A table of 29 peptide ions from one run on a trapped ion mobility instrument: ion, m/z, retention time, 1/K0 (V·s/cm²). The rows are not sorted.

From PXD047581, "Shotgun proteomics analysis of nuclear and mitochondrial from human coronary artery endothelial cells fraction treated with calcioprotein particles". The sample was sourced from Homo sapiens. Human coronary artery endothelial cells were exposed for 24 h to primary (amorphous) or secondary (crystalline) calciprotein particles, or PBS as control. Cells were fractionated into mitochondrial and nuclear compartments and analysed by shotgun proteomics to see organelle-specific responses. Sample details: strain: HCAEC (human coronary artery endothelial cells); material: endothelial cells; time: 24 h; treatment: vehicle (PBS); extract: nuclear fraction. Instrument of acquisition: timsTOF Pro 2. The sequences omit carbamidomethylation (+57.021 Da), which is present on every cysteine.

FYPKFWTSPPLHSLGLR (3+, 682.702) RT 41.4 min; 1/K0 = 0.910
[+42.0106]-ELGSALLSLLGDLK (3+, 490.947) RT 37.5 min; 1/K0 = 0.768
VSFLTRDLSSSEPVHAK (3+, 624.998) RT 22.3 min; 1/K0 = 0.893
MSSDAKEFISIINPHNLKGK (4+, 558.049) RT 31.0 min; 1/K0 = 0.834
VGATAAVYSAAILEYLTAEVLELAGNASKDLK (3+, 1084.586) RT 54.6 min; 1/K0 = 1.287
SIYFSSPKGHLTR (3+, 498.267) RT 14.1 min; 1/K0 = 0.775
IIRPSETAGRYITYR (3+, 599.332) RT 18.3 min; 1/K0 = 0.906
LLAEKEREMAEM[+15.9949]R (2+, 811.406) RT 11.3 min; 1/K0 = 1.069
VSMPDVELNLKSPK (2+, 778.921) RT 30.5 min; 1/K0 = 1.091
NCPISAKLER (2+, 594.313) RT 11.3 min; 1/K0 = 0.924
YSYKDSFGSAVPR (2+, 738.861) RT 19.1 min; 1/K0 = 0.997
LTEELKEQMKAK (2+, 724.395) RT 10.7 min; 1/K0 = 1.025
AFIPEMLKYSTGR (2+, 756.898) RT 33.5 min; 1/K0 = 1.051
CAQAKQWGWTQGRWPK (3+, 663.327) RT 20.8 min; 1/K0 = 0.934
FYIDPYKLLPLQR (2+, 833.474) RT 47.4 min; 1/K0 = 1.112
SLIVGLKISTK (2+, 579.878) RT 27.0 min; 1/K0 = 0.937
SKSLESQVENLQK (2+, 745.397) RT 15.3 min; 1/K0 = 1.008
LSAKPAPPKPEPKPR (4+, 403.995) RT 8.0 min; 1/K0 = 0.795
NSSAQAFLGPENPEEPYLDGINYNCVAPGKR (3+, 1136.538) RT 40.5 min; 1/K0 = 1.092
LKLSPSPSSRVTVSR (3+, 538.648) RT 13.7 min; 1/K0 = 0.799
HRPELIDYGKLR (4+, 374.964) RT 15.0 min; 1/K0 = 0.741
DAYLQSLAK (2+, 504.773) RT 22.1 min; 1/K0 = 0.842
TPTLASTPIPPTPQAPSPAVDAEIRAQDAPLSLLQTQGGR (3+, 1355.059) RT 46.8 min; 1/K0 = 1.230
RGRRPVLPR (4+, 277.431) RT 6.9 min; 1/K0 = 0.654
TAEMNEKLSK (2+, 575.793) RT 7.9 min; 1/K0 = 0.901
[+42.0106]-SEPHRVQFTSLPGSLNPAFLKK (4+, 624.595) RT 36.4 min; 1/K0 = 0.940
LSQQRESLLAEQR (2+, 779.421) RT 12.0 min; 1/K0 = 1.052
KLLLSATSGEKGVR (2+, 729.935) RT 11.7 min; 1/K0 = 1.011
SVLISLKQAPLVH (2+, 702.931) RT 32.4 min; 1/K0 = 1.026